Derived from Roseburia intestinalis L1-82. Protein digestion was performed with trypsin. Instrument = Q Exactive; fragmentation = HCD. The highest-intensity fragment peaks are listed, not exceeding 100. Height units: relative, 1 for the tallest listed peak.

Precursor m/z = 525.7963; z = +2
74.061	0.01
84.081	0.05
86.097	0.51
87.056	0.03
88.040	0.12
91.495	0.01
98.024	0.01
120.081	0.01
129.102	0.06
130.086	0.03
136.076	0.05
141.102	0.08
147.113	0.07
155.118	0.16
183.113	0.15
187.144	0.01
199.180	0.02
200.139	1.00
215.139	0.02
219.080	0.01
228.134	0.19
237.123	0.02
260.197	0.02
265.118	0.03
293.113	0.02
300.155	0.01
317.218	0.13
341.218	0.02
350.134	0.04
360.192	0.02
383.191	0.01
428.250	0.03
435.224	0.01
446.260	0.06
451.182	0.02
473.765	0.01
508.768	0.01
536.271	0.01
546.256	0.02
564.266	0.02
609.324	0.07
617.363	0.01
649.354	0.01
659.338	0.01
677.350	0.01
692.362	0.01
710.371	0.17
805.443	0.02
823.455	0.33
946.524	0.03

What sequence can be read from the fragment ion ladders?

Taking the precursor at m/z 525.7963 with its charge of 2+, we get a neutral mass of 1049.578 Da.

We read the y series from the C-terminus, starting from water plus a proton (19.018):
y1 147.113: +128.095 = K
y2 260.197: +113.084 = L/I
y3 317.218: +57.021 = G
y4 446.260: +129.042 = E
y5 609.324: +163.064 = Y
y6 710.371: +101.047 = T
y7 823.455: +113.084 = L/I
Last y ion to MH+: 227.13 = a gap that fits A + R, or L/I + N, or Q + V (order open)

With a proton (1.007) as the starting point, the b ladder from the N-terminus reads:
b2 228.134: +227.127 = a gap that fits A + R, or L/I + N, or Q + V (order open)
b3 341.218: +113.084 = L/I

What the steps support is <227.127>LTYEGLK; they leave the rest open. Read L as L or I.

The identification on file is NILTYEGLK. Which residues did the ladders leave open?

NI accounts for the 227.127 gap (calc. 227.127).
Whole peptide: calculated 1049.576 Da, measured 1049.578.

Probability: 99%
Matched peaks: a2 (200.139), imm L/I (86.097), y7 (823.455), b2 (228.134), y6 (710.371), y3 (317.218), y5 (609.324), y1 (147.113), y4 (446.260), y1-18 (129.102), imm Y (136.076), imm K-17 (84.081), internal YEG (350.134), a1 (87.056), y1-17 (130.086), internal TY (265.118), y4-18 (428.250), y7-18 (805.443), internal TY-28 (237.123), y2 (260.197), internal YE (293.113), b3 (341.218), internal TYEG (451.182), internal LT (215.139), internal LT-28 (187.144), imm T (74.061), internal EGL (300.155), y6-18 (692.362)